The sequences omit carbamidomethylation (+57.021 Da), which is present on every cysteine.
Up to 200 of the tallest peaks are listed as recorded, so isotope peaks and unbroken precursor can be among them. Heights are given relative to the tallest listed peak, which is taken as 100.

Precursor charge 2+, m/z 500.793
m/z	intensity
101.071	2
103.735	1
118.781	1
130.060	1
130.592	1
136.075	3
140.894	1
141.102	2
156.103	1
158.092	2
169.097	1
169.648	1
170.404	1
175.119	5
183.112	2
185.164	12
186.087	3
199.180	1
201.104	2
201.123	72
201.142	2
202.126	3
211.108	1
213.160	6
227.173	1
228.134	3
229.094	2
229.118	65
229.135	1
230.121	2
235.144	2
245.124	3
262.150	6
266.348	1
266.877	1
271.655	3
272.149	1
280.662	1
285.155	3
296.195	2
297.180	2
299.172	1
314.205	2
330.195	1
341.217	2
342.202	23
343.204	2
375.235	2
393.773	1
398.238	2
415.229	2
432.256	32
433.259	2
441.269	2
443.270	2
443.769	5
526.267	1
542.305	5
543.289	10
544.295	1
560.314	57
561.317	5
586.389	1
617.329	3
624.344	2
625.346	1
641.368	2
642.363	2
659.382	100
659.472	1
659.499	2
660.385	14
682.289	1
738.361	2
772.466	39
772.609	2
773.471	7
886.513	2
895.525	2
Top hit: DLIVQGLSR 99%
Calculated mass: 999.5713 Da | Share of listed intensity explained: 89% | Cleavages seen: 7 of 8 | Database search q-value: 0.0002 | Organism: Marchantia polymorpha | Residues whose order the peaks leave open: D1-L2
What each peak is: 659.382 (y6), 201.123 (a2), 229.118 (b2), 560.314 (y5), 772.466 (y7), 432.256 (y4), 342.202 (b3), 660.385 (y6 M+1), 185.164 (internal IV-CO), 543.289 (y5-NH3), 773.471 (y7 M+1), 213.160 (internal IV), 262.150 (y2), 542.305 (y5-H2O), 561.317 (y5 M+1), 175.119 (y1), 245.124 (y2-NH3), 202.126 (a2 M+1), 271.655 (y5-H2O(2+)), 228.134 (internal VQ), 186.087 (internal QG), 285.155 (internal VQG), 343.204 (b3 M+1), 415.229 (y4-NH3), 230.121 (b2 M+1), 341.217 (internal IVQ), 375.235 (y3), 641.368 (y6-H2O), 101.071 (immonium Q), 314.205 (a3), 441.269 (b4), 433.259 (y4 M+1), 398.238 (internal IVQG), 158.092 (y1-NH3), 544.295 (y5-NH3 M+1), 227.173 (internal LI), 280.662 (y5(2+)), 330.195 (y6(2+)), 199.180 (internal LI-CO), 272.149 (y5-NH3(2+)), 211.108 (b2-H2O), 299.172 (internal QGL)

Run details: Sample species: Marchantia polymorpha. The sample: run type: fraction series; material: thallus with rhizoids; pooled conditions: Tak-1, Tak-2, Mpfer-1, Mpmri-1; extract: strong cation exchange fractionation; fraction: SCX fraction 5. The proteins underwent trypsin digestion. The measurements used Q Exactive Plus as the mass spectrometer and HCD for fragmentation.